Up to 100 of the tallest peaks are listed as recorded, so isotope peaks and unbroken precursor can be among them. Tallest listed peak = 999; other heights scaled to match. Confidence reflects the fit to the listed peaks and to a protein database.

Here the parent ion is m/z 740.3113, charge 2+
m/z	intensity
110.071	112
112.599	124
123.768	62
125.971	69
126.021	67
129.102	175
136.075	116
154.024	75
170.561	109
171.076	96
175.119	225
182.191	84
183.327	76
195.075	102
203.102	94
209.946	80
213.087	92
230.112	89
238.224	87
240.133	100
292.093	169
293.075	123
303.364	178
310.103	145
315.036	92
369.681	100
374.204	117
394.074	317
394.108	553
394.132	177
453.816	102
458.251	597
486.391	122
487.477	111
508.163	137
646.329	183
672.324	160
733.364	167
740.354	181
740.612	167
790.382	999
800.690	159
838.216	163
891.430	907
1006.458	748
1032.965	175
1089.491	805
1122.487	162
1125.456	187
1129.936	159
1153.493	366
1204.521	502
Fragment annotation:
m/z 175.119: y1 +R
m/z 458.251: y3 +PW
m/z 646.329: y5 +ST
m/z 733.364: y6 +S
m/z 790.382: y7 +G
m/z 891.430: y8 +T
m/z 1006.458: y9 +D
m/z 1153.493: y10 +M[Oxidation]
m/z 1089.491: y10-CH4SO
m/z 1204.521: y11-CH4SO
m/z 195.075: b2-NH3
m/z 310.103: b3-NH3
m/z 213.087: internal PD
Candidate: NPDM[Oxidation]DTGSSTPWR
P(correct): 99%
Formula: C60H90N18O24S
Calculated monoisotopic mass: 1478.6096 Da
Mass error: -1.1 ppm
Intensity explained: 52%
Backbone bonds with an ion: 8 of 12
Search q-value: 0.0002
Stretches of unproven order: N1-D3, S9-T10, P11-W12

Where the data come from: The analysed material came from Schistosoma mansoni. Experimental condition: material: esophageal fragment of adult worm; time: adult, 45 days after mouse infection. Peptides were generated by digestion with trypsin. The mass spectrometer used for acquisition was Q Exactive HF.